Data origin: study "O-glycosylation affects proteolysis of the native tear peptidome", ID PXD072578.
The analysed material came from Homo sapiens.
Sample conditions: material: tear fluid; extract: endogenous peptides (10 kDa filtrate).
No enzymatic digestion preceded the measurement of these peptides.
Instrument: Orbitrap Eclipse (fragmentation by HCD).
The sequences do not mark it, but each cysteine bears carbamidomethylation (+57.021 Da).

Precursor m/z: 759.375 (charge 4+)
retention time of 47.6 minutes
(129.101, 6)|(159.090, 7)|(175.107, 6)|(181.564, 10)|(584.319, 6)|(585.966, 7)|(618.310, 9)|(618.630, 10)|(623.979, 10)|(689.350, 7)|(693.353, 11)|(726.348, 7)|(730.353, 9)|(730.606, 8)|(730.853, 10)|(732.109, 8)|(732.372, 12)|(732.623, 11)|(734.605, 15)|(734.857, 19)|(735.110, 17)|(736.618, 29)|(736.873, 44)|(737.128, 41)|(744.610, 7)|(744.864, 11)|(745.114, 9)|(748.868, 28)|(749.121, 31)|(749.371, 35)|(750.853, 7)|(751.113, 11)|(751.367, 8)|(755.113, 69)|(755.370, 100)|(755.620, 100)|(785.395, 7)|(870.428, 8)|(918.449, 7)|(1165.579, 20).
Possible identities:
  RAWVAWRNRCQNRDVRQYVQGCGV, probability 60%
Observed mass: 3033.471 Da
Assignments:
(129.101, 6) [unassigned]|(159.090, 7) [imm W]|(175.107, 6) [y2+]|(181.564, 10) [unassigned]|(584.319, 6) [b5+]|(585.966, 7) [unassigned]|(618.310, 9) [unassigned]|(618.630, 10) [unassigned]|(623.979, 10) [b14+++]|(689.350, 7) [unassigned]|(693.353, 11) [unassigned]|(726.348, 7) [unassigned]|(730.353, 9) [unassigned]|(730.606, 8) [unassigned]|(730.853, 10) [unassigned]|(732.109, 8) [unassigned]|(732.372, 12) [unassigned]|(732.623, 11) [unassigned]|(734.605, 15) [unassigned]|(734.857, 19) [unassigned]|(735.110, 17) [unassigned]|(736.618, 29) [unassigned]|(736.873, 44) [unassigned]|(737.128, 41) [unassigned]|(744.610, 7) [unassigned]|(744.864, 11) [unassigned]|(745.114, 9) [unassigned]|(748.868, 28) [unassigned]|(749.121, 31) [unassigned]|(749.371, 35) [unassigned]|(750.853, 7) [unassigned]|(751.113, 11) [unassigned]|(751.367, 8) [unassigned]|(755.113, 69) [parent-NH3++++]|(755.370, 100) [parent-NH3++++ isotope]|(755.620, 100) [parent-NH3++++ 2nd isotope]|(785.395, 7) [unassigned]|(870.428, 8) [unassigned]|(918.449, 7) [unassigned]|(1165.579, 20) [y10+].